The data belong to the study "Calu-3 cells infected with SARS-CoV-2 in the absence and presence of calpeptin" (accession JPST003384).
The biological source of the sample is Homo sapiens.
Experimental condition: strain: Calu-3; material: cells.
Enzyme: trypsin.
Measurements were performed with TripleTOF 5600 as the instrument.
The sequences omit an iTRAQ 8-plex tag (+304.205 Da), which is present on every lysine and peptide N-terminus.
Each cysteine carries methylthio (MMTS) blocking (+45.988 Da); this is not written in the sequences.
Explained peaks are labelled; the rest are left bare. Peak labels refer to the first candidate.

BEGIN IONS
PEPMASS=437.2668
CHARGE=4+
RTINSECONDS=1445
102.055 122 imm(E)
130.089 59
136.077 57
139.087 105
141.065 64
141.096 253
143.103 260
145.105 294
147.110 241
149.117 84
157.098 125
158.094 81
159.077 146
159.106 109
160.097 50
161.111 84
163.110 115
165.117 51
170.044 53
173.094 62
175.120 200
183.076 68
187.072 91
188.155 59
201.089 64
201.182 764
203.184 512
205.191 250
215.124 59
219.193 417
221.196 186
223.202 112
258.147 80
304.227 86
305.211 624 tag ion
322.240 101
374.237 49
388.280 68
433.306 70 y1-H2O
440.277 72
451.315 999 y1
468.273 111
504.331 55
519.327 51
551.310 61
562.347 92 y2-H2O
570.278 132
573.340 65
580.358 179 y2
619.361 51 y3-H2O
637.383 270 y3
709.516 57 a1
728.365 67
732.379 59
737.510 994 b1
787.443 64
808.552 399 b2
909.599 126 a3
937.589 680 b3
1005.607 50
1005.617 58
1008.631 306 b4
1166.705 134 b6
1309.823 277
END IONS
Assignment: KAEATGEK
Assignment confidence: 99%
Modifications: only the fixed ones
Molecular formula: C55[13C]21H132N19[15N]3O23
Mass error: -4.0 ppm
Bond coverage: 7 of 7
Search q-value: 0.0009
Protein match: High mobility group protein HMGI-C (HMGA2, P52926)
Position in protein: 67-74